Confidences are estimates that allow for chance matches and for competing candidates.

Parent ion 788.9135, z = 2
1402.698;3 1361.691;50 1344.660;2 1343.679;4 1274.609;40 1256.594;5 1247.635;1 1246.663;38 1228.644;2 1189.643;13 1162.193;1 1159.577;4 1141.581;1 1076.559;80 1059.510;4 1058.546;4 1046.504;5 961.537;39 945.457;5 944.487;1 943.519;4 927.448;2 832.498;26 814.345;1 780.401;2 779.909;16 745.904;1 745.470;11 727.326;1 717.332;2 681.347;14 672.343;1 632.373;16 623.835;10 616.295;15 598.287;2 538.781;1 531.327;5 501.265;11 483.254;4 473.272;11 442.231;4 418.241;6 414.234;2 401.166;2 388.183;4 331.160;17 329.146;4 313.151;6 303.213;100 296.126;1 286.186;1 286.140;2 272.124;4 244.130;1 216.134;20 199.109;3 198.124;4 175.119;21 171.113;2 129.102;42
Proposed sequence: SKDGIDESLTLDKR
Chance of being right: 99%
Modified residues: none
Theoretical neutral mass: 1575.8104 Da
Precursor error: +1.3 ppm
Share of listed intensity explained: 89%
Backbone bonds with an ion: 11 of 13
From protein: Aminopeptidase (SMACR_00380, A0A8S8ZP02)
Organism: Sordaria macrospora
Residues whose order the peaks leave open: S1-K2, S8-L9
Ion assignments: 175.119 [y1], 303.213 [y2], 418.241 [y3], 531.327 [y4], 632.373 [y5], 832.498 [y7], 961.537 [y8], 1076.559 [y9], 538.781 [y9 2+], 1189.643 [y10], 1246.663 [y11], 623.835 [y11 2+], 1361.691 [y12], 681.347 [y12 2+], 216.134 [b2], 331.160 [b3], 388.183 [b4], 501.265 [b5], 616.295 [b6], 945.457 [b9], 1046.504 [b10], 1159.577 [b11], 1274.609 [b12], 1402.698 [b13], 286.186 [y2-NH3], 943.519 [y8-H2O], 1058.546 [y9-H2O], 1228.644 [y11-H2O], 1343.679 [y12-H2O], 1344.660 [y12-NH3], 672.343 [y12-H2O 2+], 198.124 [b2-H2O], 199.109 [b2-NH3], 313.151 [b3-H2O], 483.254 [b5-H2O], 598.287 [b6-H2O], 727.326 [b7-H2O], 927.448 [b9-H2O], 1141.581 [b11-H2O], 1256.594 [b12-H2O], 473.272 [a5], 779.909 [prec-H2O 2+], 780.401 [prec-NH3 2+], 171.113 [internal GI], 244.130 [internal KD], 286.140 [internal DGI], 401.166 [internal DGID], 414.234 [internal KDGI]

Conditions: Organism of origin: Sordaria macrospora. Sample conditions: strain: R19027 (wild type); genotype: wild type; genome: PRJNA391581; material: mycelium; time: 7 days; medium: BMM liquid medium; method: trypsin digestion, pH 8. The protein sample was treated with trypsin for digestion.